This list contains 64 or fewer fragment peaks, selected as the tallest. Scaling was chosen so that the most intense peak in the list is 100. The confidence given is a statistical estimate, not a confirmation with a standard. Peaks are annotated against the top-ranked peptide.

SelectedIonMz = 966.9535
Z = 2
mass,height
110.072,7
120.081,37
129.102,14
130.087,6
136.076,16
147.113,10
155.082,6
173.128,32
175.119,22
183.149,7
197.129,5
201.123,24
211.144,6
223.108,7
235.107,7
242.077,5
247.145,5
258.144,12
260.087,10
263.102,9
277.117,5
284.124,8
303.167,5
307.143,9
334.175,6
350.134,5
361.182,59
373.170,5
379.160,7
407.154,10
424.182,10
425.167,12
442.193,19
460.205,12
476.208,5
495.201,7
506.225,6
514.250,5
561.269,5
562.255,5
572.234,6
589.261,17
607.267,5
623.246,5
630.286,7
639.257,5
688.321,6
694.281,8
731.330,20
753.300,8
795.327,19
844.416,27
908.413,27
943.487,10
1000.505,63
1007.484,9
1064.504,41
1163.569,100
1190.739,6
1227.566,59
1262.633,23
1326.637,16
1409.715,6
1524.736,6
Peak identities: 175.119 -> y1 +R; 361.182 -> y3 +GE; 476.208 -> y4 +D; 623.246 -> y5 +M(ox); 694.281 -> y6 +A; 795.327 -> y7 +T; 908.413 -> y8 +I; 1007.484 -> y9 +V; 1064.504 -> y10 +G; 1227.566 -> y11 +Y; 1326.637 -> y12 +V; 201.123 -> b2 +SL; 258.144 -> b3 +G; 460.205 -> b5 +SD; 607.267 -> b6 +F; 630.286 -> y6-CH4SO; 731.330 -> y7-CH4SO; 844.416 -> y8-CH4SO; 943.487 -> y9-CH4SO; 1000.505 -> y10-CH4SO; 1163.569 -> y11-CH4SO; 1262.633 -> y12-CH4SO; 1524.736 -> y14-CH4SO; 442.193 -> b5-H2O; 589.261 -> b6-H2O; 173.128 -> a2; 235.107 -> int(DF-CO); 242.077 -> int(GSD-H2O); 247.145 -> int(FV); 260.087 -> int(GSD); 263.102 -> int(DF); 350.134 -> int(SDF); 373.170 -> int(LGSD); 407.154 -> int(GSDF); 120.081 -> immonium F; 136.076 -> immonium Y
Peptide candidates:
1. SLGSDFVYGVITAM(ox)DGER (almost certain, 99%)
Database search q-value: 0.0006 | Neutral mass: 1931.892 Da

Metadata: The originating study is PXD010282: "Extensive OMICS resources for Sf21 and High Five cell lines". The study covers Spodoptera frugiperda and Trichoplusia ni. Sample details: strain: Sf21; material: cells; extract: tryptic peptides, high pH reversed-phase prefractionated; method: MaxQuant Andromeda peak list, HCD FTMS. The digesting enzyme was trypsin. Multiply charged fragments may be listed at their singly charged m/z, since the data were charge-deconvoluted.